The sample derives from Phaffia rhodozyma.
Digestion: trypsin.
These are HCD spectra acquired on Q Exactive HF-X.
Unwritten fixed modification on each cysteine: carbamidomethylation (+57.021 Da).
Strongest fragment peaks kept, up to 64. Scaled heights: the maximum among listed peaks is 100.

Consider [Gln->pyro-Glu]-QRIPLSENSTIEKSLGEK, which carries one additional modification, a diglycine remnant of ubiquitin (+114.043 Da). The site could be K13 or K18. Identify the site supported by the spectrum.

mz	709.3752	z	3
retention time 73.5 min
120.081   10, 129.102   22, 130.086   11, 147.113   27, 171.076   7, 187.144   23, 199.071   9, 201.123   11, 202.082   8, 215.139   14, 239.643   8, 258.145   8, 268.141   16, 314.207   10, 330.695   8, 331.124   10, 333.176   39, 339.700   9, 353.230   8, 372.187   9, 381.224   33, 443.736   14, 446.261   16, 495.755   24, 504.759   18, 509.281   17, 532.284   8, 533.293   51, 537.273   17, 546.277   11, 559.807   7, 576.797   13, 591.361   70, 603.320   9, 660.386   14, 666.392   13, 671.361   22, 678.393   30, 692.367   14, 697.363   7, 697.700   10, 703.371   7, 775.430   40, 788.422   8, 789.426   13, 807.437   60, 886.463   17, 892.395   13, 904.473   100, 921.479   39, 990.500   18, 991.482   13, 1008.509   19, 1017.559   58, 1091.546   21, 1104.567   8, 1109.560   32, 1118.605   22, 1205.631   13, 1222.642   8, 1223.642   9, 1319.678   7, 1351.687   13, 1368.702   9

ion(s): y1 at 147.113, y3 at 333.176 and y5 at 533.293 | fits: K13 | does not fit: K18. The modification is placed on K13, which gives [Gln->pyro-Glu]-QRIPLSENSTIEK[GG]SLGEK.

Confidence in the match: near certain, 99%
Annotation: 129.102 [y1-18]; 130.086 [y1-17]; 147.113 [y1]; 187.144 [int TI-28]; 201.123 [int LS]; 202.082 [int NS]; 215.139 [int TI]; 239.643 [b4(2+)]; 258.145 [y2-18]; 268.141 [b2]; 330.695 [b6-18(2+)]; 331.124 [int SEN]; 333.176 [y3]; 339.700 [b6(2+)]; 353.230 [a3]; 372.187 [int EK[GG]]; 381.224 [b3]; 443.736 [y7-18(2+)]; 446.261 [y4]; 495.755 [b9-18(2+)]; 504.759 [b9(2+)]; 509.281 [y8(2+)]; 533.293 [y5]; 546.277 [b10-18(2+)]; 559.807 [y9(2+)]; 591.361 [b5]; 603.320 [y10(2+)]; 660.386 [b6-18]; 678.393 [b6]; 703.371 [prec-18(3+)]; 775.430 [y6]; 789.426 [b7-18]; 807.437 [b7]; 886.463 [y7-18]; 904.473 [y7]; 921.479 [b8]; 990.500 [b17(2+)]; 991.482 [b9-17]; 1008.509 [b9]; 1017.559 [y8]; 1091.546 [b10-18]; 1109.560 [b10]; 1118.605 [y9]; 1205.631 [y10]; 1222.642 [b11]; 1223.642 [b11+i]; 1319.678 [y11]; 1351.687 [b12]